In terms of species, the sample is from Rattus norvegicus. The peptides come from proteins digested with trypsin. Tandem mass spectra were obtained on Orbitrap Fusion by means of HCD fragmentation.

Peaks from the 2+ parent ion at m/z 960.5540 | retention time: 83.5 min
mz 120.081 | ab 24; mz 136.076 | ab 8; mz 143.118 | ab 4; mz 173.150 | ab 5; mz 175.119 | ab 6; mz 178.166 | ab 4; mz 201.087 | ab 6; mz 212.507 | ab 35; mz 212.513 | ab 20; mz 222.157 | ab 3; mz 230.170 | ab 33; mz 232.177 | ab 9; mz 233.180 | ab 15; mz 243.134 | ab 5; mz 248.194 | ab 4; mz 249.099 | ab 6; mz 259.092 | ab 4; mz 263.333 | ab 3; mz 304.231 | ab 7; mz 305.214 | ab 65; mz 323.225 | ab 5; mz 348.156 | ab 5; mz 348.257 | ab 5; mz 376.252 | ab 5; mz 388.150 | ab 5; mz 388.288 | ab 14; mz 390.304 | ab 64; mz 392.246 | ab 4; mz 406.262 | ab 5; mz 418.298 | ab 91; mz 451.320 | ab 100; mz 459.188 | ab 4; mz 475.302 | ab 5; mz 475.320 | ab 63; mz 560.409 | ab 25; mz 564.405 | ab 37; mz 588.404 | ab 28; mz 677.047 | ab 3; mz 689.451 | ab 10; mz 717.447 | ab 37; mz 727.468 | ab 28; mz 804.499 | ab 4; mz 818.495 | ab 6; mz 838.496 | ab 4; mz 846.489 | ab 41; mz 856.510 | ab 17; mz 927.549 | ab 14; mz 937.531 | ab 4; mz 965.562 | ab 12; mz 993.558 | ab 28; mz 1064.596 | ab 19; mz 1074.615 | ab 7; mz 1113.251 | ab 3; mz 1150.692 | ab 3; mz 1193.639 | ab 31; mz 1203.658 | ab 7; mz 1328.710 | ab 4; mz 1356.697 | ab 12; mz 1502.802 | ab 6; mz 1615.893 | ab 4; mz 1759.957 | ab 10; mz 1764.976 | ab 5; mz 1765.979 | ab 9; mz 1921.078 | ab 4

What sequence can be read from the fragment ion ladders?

Taking the precursor at m/z 960.5540 with its charge of 2+, we get a neutral mass of 1919.093 Da.

Here is the y series, read from the C-terminus and starting from water plus a proton (19.018):
y1 451.320: +432.302 = K(+304.21)
y2 564.405: +113.085 = L/I
y3 727.468: +163.063 = Y
y4 856.510: +129.042 = E
y5 927.549: +71.039 = A
y6 1074.615: +147.066 = F
y7 1203.658: +129.043 = E
y? 1502.802: +299.144 = maybe L/I + W; order not shown
From the last y ion up to MH+: 417.30 = L/I with the terminal +304.21

b ions: N-terminus first, starting mass one proton (1.007):
b1 418.298: +417.291 = L/I with the terminal +304.21
b2 475.320: +57.022 = G
b3 588.404: +113.084 = L/I
b4 717.447: +129.043 = E
b5 846.489: +129.042 = E
b6 993.558: +147.069 = F
b7 1064.596: +71.038 = A
b8 1193.639: +129.043 = E
b9 1356.697: +163.058 = Y
From: last b ion; to: whole peptide (MH+ - H2O); difference: 545.39 = maybe K(+304.21) + L/I; order not shown

The peptide assignment is (+304.21)-IGIEEFAEYLK(+304.21), for which the calculated mass is 1919.090 Da. Caveat: nothing in these steps tells L from I.

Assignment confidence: 99%
Interpreted peaks: 120.081 immonium F | 136.076 immonium Y | 201.087 internal AE | 243.134 internal IE | 259.092 internal EE | 305.214 intact tag | 348.156 internal EFA | 390.304 a1 | 418.298 b1 | 451.320 y1 | 475.320 b2 | 560.409 a3 | 564.405 y2 | 588.404 b3 | 689.451 a4 | 717.447 b4 | 727.468 y3 | 818.495 a5 | 838.496 y4-H2O | 846.489 b5 | 856.510 y4 | 927.549 y5 | 965.562 a6 | 993.558 b6 | 1064.596 b7 | 1074.615 y6 | 1193.639 b8 | 1203.658 y7 | 1328.710 a9 | 1356.697 b9 | 1502.802 y10